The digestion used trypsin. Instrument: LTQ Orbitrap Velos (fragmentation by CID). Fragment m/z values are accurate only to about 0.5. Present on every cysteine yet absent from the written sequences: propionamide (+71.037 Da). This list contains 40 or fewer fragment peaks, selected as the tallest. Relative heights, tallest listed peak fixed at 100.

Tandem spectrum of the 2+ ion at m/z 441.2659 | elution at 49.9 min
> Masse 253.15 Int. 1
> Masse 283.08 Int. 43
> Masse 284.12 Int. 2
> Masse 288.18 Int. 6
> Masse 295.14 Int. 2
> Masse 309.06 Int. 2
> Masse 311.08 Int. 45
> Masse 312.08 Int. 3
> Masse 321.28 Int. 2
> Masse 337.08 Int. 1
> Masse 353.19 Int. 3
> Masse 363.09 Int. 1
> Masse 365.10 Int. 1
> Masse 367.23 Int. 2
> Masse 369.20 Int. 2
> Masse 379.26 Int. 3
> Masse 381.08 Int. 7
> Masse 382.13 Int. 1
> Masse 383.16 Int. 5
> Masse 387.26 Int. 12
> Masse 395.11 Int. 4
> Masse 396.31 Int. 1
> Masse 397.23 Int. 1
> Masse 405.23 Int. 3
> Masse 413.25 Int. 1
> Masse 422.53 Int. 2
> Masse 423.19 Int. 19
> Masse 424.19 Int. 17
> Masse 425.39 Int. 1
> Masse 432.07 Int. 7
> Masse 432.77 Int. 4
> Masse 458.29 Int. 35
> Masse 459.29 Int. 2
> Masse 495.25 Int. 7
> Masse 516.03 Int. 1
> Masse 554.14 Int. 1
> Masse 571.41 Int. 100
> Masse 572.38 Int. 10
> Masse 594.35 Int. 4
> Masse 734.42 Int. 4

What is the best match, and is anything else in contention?
FYLAVIR
Confidence: very strong, 98%

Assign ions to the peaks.
283.08 (a2), 288.18 (y2), 311.08 (b2), 387.26 (y3), 424.19 (b3), 425.39 (b3 M+1), 458.29 (y4), 459.29 (y4 M+1), 495.25 (b4), 571.41 (y5), 572.38 (y5 M+1), 594.35 (b5), 734.42 (y6)